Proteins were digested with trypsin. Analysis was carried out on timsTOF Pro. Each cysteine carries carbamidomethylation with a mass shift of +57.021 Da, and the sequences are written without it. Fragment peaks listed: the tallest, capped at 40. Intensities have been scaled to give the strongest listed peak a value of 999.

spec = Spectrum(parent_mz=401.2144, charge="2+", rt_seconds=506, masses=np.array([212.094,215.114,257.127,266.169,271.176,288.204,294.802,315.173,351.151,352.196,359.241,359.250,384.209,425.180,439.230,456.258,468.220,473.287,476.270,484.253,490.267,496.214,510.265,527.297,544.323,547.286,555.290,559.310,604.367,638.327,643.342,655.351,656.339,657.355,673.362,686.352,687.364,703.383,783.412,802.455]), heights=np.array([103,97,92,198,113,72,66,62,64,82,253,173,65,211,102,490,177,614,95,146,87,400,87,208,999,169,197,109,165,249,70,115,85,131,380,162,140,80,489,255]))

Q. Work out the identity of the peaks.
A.
m/z 288.204: y2 +LR
m/z 359.241: y3 +A
m/z 473.287: y4 +N
m/z 544.323: y5 +A
m/z 673.362: y6 +E
m/z 271.176: y2-NH3
m/z 456.258: y4-NH3
m/z 527.297: y5-NH3
m/z 655.351: y6-H2O
m/z 656.339: y6-NH3
m/z 425.180: b4-H2O
m/z 496.214: b5-H2O
m/z 257.127: internal ANA

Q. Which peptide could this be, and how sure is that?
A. {"QEANALR": "99%"}

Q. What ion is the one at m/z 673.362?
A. At m/z 673.362: y6, corresponding to the last 6 residues (EANALR), charge 1+.

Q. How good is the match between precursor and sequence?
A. That is an error of +0.2 ppm, since the calculated m/z is 401.2143.